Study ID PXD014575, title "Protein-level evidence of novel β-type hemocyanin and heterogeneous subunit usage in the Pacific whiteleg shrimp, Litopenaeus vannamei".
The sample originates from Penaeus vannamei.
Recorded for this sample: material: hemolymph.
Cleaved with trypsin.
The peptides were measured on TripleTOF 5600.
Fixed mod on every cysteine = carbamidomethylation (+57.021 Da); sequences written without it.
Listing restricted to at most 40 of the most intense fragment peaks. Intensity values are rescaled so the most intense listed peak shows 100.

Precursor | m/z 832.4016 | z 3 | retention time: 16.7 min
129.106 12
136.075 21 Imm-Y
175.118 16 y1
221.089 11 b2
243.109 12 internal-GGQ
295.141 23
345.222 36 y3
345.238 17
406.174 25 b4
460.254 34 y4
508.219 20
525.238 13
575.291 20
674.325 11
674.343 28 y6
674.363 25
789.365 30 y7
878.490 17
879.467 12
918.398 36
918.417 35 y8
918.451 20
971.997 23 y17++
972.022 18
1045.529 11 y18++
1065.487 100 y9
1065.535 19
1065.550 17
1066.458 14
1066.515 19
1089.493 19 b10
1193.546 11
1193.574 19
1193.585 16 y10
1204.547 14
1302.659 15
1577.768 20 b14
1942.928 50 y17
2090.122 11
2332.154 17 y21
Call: YGGQFPARPDNVKFEDVDDVAR [secure]
Mods: none; Calculated mass: 2494.1877 Da; Explained intensity: 57%; Bond coverage: 13 of 21; Order not shown by the fragments: G3-Q4, P6-D10, N11-V12, V17-D18, V20-A21